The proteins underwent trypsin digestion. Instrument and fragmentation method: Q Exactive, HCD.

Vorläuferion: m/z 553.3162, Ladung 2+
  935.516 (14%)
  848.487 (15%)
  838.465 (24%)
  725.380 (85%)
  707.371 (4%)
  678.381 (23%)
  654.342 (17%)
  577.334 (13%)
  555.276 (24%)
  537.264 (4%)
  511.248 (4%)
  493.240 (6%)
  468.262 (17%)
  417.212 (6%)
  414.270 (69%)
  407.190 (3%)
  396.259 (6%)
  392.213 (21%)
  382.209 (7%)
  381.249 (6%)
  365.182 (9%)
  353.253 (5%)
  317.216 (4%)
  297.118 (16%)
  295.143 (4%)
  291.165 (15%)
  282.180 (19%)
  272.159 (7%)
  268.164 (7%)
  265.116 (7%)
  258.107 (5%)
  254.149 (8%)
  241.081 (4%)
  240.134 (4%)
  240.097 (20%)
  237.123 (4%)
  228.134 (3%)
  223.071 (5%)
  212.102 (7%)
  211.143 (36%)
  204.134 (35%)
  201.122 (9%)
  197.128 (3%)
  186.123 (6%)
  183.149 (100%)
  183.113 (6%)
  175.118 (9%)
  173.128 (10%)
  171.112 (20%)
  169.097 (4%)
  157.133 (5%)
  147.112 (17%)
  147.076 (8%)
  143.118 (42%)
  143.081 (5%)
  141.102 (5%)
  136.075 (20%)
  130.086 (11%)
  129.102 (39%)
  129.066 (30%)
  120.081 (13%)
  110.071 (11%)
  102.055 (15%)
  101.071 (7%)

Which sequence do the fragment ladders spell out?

The neutral mass of the precursor (m/z 553.3162, 2+) is 1104.618 Da.

y-ion ladder, read starting at the C-terminus, from H2O plus a proton (19.018):
y1 147.112: +128.094 = K
y2 204.134: +57.022 = G
y3 291.165: +87.031 = S
y4 392.213: +101.048 = T
y5 555.276: +163.063 = Y
y6 654.342: +99.066 = V
y7 725.380: +71.038 = A
y8 838.465: +113.085 = L/I
y9 935.516: +97.051 = P
Delta mass, final y ion to intact peptide (MH+): 170.11 = possibly A + V, or G + L/I (order not shown)

b fragments, read from the N-terminus, starting with one proton (1.007):
b2 171.112: +170.105 = possibly A + V, or G + L/I (order not shown)
b3 268.164: +97.052 = P
b4 381.249: +113.085 = L/I

These steps get as far as {170.105}PLAVYTSGK, leaving the gaps open. Mass does not tell L from I, so L stands for either.

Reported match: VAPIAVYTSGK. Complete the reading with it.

VA weighs 170.106, for the gap of 170.105.
The whole peptide comes to 1104.618 Da, against 1104.618 measured.

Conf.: 99%
Fragment matches: 725.380 y(7); 143.118 a(2); 129.102 y(1)-H2O; 204.134 y(2); 555.276 y(5); 838.465 y(8); 392.213 y(4); 136.075 imm Y; 171.112 b(2); 282.180 int API; 147.112 y(1); 468.262 y(9)++; 654.342 y(6); 291.165 y(3); 935.516 y(9); 130.086 y(1)-NH3; 268.164 b(3); 381.249 b(4); 186.123 y(2)-H2O; 353.253 a(4); 537.264 y(5)-H2O; 707.371 y(7)-H2O